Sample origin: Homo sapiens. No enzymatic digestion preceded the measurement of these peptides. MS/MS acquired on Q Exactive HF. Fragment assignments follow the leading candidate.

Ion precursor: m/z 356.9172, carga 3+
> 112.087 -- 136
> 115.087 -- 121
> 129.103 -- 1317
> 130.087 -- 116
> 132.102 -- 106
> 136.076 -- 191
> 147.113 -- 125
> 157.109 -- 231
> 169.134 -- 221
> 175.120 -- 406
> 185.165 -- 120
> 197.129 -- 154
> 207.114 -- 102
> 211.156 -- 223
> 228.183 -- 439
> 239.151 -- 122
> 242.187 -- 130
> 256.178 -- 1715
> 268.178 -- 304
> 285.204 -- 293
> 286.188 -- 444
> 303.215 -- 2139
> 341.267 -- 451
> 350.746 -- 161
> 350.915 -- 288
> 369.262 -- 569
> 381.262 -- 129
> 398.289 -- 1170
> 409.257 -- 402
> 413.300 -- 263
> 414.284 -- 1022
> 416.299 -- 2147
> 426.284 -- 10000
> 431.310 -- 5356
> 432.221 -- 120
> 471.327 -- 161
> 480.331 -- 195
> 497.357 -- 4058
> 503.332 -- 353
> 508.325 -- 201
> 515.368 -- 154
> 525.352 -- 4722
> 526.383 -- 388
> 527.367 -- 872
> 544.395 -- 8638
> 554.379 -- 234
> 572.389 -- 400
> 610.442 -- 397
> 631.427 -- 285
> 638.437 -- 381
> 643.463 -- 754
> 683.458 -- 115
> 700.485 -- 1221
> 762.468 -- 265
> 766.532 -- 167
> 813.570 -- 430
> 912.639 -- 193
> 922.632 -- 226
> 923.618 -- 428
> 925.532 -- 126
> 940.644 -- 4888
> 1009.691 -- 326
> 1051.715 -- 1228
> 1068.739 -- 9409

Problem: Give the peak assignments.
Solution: 147.113: y1 +K, 303.215: y2 +R, 431.310: y3 +K, 544.395: y4 +L, 643.463: y5 +V, 700.485: y6 +G, 350.746: y6^2, 813.570: y7 +L, 912.639: y8 +V, 256.178: b2 +RV, 369.262: b3 +L, 426.284: b4 +G, 525.352: b5 +V, 638.437: b6 +L, 766.532: b7 +K, 922.632: b8 +R, 129.103: y1-H2O, 130.087: y1-NH3, 285.204: y2-H2O, 286.188: y2-NH3, 413.300: y3-H2O, 414.284: y3-NH3, 526.383: y4-H2O, 527.367: y4-NH3, 683.458: y6-NH3, 239.151: b2-NH3, 409.257: b4-NH3, 508.325: b5-NH3, 228.183: a2, 341.267: a3, 398.289: a4, 497.357: a5, 610.442: a6, 350.915: parent-H2O^3, 1068.739: parent, 242.187: int. LK, 112.087: imm. R-NH3

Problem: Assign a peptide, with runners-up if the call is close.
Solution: RVLGVLKRK
Confidence: 0.99

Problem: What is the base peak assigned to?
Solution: The ion at m/z 426.284 is b4, corresponding to the first 4 residues (RVLG), charge 1+.

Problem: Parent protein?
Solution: 3'-5' exoribonuclease HELZ2 (HELZ2, Q9BYK8), residues 1437 to 1445.

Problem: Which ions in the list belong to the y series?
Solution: y1, y2, y3, y4, y5, y6, y7 and y8.